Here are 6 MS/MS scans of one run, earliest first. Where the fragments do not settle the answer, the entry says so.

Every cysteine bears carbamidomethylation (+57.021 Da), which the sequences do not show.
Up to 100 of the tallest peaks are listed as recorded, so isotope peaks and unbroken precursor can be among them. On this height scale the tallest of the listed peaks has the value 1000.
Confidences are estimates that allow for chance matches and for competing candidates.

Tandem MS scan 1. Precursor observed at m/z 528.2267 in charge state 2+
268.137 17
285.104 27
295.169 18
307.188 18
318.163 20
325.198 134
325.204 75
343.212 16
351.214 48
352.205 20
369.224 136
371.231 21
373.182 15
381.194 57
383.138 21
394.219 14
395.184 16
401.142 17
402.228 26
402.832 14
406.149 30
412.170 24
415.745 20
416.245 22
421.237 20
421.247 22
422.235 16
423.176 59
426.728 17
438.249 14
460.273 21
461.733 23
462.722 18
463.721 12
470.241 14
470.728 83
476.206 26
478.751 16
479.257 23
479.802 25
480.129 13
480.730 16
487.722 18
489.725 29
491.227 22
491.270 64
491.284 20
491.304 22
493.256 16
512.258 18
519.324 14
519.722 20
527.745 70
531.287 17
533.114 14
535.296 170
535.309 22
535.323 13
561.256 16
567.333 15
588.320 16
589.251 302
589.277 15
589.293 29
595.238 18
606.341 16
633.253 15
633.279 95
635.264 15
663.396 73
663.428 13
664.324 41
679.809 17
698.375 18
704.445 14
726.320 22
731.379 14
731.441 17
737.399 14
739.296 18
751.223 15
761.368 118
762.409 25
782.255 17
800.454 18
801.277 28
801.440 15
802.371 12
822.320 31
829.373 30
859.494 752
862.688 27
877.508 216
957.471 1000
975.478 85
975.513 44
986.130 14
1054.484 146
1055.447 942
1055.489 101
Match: RVS(ph)PS(ph)PPR (confidence 99%)
Mods: phosphorylation on S3 and phosphorylation on S5
Monoisotopic mass: 1054.4362 Da
Precursor error: +2.5 ppm
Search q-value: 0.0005
Residues whose order the peaks leave open: R1-S3, P4-S5, P6-R8
Marked peaks:
b3-H3PO4+ 325.20
y3-H2O+ 351.21
y3+ 369.22
a3+ 395.18
b3-NH3+ 406.15
b3+ 423.18
y4-H3PO4+ 438.25
precursor-NH3++ 519.72
y5-H3PO4+ 535.30
b5-H3PO4+ 589.25
y5+ 633.28
y6-H2O+ 782.26
precursor+ 1055.45

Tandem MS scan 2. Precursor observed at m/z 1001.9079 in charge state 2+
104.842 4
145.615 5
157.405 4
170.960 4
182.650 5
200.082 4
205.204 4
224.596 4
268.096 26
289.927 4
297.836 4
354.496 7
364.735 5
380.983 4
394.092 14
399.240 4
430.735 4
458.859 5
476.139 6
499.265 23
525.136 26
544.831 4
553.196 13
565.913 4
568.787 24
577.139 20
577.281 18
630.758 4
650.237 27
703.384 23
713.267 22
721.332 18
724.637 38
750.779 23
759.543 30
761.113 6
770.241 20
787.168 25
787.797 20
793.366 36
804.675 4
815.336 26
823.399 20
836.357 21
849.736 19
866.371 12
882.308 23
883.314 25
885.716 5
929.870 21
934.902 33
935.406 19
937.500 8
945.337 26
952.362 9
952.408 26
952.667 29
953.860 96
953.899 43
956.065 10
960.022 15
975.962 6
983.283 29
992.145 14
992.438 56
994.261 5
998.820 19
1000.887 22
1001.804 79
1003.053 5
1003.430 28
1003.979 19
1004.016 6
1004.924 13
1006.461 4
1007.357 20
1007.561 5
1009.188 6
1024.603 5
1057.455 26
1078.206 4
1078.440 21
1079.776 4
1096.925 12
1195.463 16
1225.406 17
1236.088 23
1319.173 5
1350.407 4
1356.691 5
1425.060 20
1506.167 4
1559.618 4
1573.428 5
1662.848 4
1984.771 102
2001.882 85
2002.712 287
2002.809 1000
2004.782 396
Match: DGS(ph)GGASGTLQPSSGGGSSNSR (confidence 65%) or DGSGGAS(ph)GTLQPSSGGGSSNSR (confidence 15%) or DGSGGASGT(ph)LQPSSGGGSSNSR (confidence 10%)
The fragments leave the site open.
Marked peaks, assuming the first:
b6+ 525.14
y8+ 721.33
b9+ 770.24
b10+ 883.31
y11+ 992.44
b13+ 1195.46
precursor+ 2002.81

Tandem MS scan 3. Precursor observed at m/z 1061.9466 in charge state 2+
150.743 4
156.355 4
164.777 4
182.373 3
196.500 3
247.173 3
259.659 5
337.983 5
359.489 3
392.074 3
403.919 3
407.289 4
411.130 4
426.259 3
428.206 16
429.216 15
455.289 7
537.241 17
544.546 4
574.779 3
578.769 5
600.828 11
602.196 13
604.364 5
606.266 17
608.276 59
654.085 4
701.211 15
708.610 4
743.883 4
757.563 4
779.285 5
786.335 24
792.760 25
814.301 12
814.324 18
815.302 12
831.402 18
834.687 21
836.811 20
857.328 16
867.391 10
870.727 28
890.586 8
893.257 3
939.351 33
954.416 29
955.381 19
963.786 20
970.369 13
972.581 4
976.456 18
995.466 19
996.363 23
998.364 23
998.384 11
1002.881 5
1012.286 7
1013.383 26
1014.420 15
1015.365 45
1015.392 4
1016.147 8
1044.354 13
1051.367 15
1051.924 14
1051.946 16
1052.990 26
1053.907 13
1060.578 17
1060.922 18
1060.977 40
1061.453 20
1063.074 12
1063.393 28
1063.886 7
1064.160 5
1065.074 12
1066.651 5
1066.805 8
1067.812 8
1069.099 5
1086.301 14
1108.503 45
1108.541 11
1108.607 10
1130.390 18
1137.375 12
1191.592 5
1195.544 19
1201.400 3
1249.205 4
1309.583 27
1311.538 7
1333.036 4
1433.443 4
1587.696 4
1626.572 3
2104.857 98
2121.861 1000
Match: NVY(ph)DELGGSPGSTSAATCTR (confidence 90%)
Mods: phosphorylation on Y3
Monoisotopic mass: 2121.8674 Da
Precursor error: +5.3 ppm
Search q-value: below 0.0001
Residues whose order the peaks leave open: N1-V2, Y3-E5, P10-G11, T13-A15, T17-R20
Marked peaks:
y4+ 537.24
y5+ 608.28
b5+ 701.21
b6+ 814.30
b6+ iso1 815.30
y8+ 867.39
y9+ 954.42
y18++ 955.38
b9-NH3+ 998.36
b9+ 1015.37
y11+ 1108.50
y12+ 1195.54
y14+ 1309.58

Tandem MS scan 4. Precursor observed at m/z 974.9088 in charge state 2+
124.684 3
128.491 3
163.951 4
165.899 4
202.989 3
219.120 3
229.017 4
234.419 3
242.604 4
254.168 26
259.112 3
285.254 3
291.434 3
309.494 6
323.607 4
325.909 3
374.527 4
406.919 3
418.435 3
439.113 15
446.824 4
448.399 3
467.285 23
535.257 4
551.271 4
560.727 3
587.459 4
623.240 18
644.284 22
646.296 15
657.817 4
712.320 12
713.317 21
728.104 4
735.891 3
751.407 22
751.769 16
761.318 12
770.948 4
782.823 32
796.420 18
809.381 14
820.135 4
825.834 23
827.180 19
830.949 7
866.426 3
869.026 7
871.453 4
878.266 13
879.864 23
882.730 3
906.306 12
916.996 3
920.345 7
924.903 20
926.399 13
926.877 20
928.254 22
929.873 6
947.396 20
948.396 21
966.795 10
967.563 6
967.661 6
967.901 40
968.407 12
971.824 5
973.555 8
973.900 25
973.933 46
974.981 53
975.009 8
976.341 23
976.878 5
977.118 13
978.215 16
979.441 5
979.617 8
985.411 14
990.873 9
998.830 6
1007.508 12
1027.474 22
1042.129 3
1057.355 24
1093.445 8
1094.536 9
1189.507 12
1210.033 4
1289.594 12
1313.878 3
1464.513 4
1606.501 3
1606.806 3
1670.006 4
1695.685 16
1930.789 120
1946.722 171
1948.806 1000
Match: RPYNDDADIDY(ph)INER (confidence 90%)
Mods: phosphorylation on Y11
Monoisotopic mass: 1947.8000 Da
Precursor error: +1.6 ppm
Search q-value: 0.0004
Residues whose order the peaks leave open: R1-P2, Y3-D5, A7-D8, I9-R15
Marked peaks:
b5+ 646.30
b6+ 761.32
b8+ 947.40
b8+ iso1 948.40
y7-NH3+ 985.41
y13+ 1695.69
precursor+ 1948.81

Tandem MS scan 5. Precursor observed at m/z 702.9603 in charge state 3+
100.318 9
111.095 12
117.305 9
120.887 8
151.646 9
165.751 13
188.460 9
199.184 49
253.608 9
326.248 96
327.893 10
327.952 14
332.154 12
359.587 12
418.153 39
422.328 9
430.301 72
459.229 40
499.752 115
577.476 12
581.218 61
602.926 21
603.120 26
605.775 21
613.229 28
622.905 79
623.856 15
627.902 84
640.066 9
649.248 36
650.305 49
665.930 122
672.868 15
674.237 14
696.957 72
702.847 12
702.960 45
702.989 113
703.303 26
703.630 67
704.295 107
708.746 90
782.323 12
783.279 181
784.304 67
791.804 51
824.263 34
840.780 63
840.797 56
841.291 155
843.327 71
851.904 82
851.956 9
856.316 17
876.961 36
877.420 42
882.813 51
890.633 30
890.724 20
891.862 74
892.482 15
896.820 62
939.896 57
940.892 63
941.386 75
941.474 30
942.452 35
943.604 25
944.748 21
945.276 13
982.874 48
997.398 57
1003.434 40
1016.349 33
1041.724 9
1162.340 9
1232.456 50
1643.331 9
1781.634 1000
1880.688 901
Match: LLVTDMSDAEQYRS(ph)Y(ph)R (confidence 65%) or LLVTDMSDAEQY(ph)RSY(ph)R (confidence 25%) or LLVTDMSDAEQY(ph)RS(ph)YR (confidence 5%)
The fragments leave the site open.
Marked peaks, assuming the first:
a2+ 199.18
b3+ 326.25
y2+ 418.15
y7++ 581.22
y9++ 674.24
precursor-H2O+++ 696.96
precursor+++ 702.96
y10-H2O++ 708.75
y11++ 783.28
y12-H3PO4++ 791.80
y12++ 840.80
y13-NH3++ 882.81
y14-H3PO4++ 891.86
y15++ 997.40
y8+ 1232.46
y13+ 1781.63
y14+ 1880.69

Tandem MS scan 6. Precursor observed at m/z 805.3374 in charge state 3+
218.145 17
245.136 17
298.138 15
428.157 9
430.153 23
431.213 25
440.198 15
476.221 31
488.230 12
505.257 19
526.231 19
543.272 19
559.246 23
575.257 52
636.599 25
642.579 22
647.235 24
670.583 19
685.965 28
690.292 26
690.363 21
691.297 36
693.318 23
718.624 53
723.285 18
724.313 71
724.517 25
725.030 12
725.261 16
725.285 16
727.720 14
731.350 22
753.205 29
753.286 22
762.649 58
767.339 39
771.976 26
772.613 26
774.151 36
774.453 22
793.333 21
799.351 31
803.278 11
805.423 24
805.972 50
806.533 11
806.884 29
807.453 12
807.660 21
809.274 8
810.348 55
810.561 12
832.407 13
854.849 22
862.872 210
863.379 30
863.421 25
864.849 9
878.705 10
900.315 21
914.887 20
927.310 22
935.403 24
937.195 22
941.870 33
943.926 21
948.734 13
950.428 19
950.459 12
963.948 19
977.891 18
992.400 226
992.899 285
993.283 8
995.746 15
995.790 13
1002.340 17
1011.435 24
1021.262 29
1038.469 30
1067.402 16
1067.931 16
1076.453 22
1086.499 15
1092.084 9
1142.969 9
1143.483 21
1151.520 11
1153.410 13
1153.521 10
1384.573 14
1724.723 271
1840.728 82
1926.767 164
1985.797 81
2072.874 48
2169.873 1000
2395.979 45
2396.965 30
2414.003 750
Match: MLWGSDPY(ph)PHAEPQQATT(ph)PK (confidence 65%) or MLWGSDPY(ph)PHAEPQQAT(ph)TPK (confidence 25%)
The fragments leave the site open.
Marked peaks, assuming the first:
b2+ 245.14
internal-AEP 298.14
b3+ 431.21
b4+ 488.23
y4+ 526.23
b5+ 575.26
b6+ 690.29
y14++ 862.87
y14++ iso1 863.38
y16-H3PO4++ 914.89
y8+ 950.43
y17++ 992.40
y17++ iso1 992.90
y18-H2O++ 1076.45
y14+ 1724.72
y16+ 1926.77
b18-H3PO4+ 2072.87
y18+ 2169.87
precursor+ 2414.00

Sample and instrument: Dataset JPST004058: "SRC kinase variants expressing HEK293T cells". The sample under study is from Homo sapiens. Sample conditions: strain: HEK293T; material: cell lysate; extract: TiO2 phosphopeptide enrichment. Proteolysis was carried out with trypsin.